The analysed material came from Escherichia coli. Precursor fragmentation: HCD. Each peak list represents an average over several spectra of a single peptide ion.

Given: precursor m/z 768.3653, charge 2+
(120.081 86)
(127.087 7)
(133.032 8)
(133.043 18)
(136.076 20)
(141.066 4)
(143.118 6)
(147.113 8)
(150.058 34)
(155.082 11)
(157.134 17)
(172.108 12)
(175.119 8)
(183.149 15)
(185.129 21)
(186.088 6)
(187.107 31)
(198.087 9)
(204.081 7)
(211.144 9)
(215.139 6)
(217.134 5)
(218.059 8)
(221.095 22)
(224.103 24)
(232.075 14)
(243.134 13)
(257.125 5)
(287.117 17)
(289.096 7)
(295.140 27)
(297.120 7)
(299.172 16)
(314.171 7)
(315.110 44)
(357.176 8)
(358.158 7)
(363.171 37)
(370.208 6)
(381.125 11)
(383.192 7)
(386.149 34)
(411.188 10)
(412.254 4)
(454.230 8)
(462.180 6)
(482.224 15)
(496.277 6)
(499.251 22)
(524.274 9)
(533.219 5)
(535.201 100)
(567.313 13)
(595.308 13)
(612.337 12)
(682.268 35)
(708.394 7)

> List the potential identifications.
ALENALLEFPGC[+57.0215]AM [secure]

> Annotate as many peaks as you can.
- immonium F, 120.081
- int(PG-CO), 127.087
- immonium C(cam), 133.043
- y_1+, 150.058
- int(PG), 155.082
- a_2+, 157.134
- b_2+, 185.129
- int(NA), 186.088
- int(C[+57.0215]A-CO), 204.081
- int(LE-CO), 215.139
- int(GC[+57.0215]), 218.059
- y_2+, 221.095
- int(C[+57.0215]A), 232.075
- int(LE), 243.134
- int(GC[+57.0215]A), 289.096
- int(NAL), 299.172
- b_3+, 314.171
- int(PGC[+57.0215]), 315.110
- int(LEN), 357.176
- y_3+, 381.125
- int(PGC[+57.0215]A), 386.149
- b_4-NH3+, 411.188
- int(NALL), 412.254
- int(FPGC[+57.0215]), 462.180
- b_5-NH3+, 482.224
- b_5+, 499.251
- y_5+, 535.201
- b_6-NH3+, 595.308
- b_6+, 612.337
- y_6+, 682.268
- b_7-NH3+, 708.394

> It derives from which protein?
Energy-dependent translational throttle protein EttA (ettA, P0A9W3), residues 482 to 495.